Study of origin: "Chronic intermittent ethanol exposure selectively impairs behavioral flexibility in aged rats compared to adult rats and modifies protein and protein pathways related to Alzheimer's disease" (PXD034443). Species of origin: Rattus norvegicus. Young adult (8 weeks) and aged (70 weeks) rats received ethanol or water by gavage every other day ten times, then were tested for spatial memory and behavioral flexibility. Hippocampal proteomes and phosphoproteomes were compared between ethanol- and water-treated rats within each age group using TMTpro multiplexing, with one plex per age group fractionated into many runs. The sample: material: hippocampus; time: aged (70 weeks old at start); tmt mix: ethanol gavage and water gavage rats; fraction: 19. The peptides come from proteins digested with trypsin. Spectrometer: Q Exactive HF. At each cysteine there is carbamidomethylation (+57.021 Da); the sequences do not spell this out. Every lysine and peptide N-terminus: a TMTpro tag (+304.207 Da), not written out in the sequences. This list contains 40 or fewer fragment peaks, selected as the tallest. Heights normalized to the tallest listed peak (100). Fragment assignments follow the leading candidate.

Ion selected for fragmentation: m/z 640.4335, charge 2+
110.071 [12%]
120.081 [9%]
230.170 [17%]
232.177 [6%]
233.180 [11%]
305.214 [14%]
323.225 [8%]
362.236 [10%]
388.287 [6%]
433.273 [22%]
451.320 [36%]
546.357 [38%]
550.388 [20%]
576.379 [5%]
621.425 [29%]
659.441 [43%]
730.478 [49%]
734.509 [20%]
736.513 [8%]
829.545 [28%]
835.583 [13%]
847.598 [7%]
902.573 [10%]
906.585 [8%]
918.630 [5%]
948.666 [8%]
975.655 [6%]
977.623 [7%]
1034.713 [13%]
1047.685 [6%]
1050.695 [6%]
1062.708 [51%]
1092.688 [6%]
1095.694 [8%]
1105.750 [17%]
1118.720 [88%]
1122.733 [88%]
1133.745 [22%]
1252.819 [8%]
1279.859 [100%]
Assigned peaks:
y1: 451.320
y2: 550.388
y3: 621.425
y4: 734.509
y5: 847.598
y6: 918.630
b1: 362.236
b2: 433.273
b3: 546.357
b4: 659.441
b5: 730.478
b6: 829.545
precursor: 1279.859
whole tag: 305.214
Candidate peptides:
1. GALLAVK, confident, 99%
PTMs: only the fixed ones; Chemical formula: C47[13C]14H108N10[15N]4O14; Matched intensity: 49%; Taxon: Rattus norvegicus; Order not shown by the fragments: none